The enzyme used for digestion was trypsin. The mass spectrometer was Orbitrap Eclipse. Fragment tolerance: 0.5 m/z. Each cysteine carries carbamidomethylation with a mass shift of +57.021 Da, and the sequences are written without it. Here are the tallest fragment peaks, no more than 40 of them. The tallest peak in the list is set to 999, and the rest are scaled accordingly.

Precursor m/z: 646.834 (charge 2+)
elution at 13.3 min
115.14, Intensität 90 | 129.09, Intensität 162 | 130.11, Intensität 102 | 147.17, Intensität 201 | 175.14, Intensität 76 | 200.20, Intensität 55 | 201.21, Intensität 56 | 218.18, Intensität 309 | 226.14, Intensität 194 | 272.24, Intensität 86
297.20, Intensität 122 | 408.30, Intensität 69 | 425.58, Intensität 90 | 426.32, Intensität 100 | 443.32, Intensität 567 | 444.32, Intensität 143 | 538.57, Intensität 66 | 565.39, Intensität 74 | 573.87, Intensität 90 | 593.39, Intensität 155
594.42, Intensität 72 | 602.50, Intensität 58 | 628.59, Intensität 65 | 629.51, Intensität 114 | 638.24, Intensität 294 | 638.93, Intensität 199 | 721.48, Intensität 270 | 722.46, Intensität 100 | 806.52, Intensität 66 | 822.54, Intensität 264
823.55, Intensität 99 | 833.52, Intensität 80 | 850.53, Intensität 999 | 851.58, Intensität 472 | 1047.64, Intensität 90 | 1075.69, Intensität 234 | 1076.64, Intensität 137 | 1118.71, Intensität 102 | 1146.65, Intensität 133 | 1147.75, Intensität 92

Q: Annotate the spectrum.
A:
147.17,y1
218.18,y2
443.32,y4
593.39,b5
297.20,b5++
721.48,b6
850.53,b7
1075.69,b9
538.57,b9++
1146.65,b10
573.87,b10++
200.20,y2-H2O
201.21,y2-NH3
426.32,y4-NH3
833.52,b7-NH3
565.39,a5
1047.64,a9
129.09,a1 or y1-H2O
1118.71,y10-H2O or a10
638.24,precursor-H2O++
444.32,y4 iso1
594.42,b5 iso1
722.46,b6 iso1
851.58,b7 iso1
1076.64,b9 iso1
1147.75,b10 iso1

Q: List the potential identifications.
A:
1. RYSSVQEPQAK, probability 99%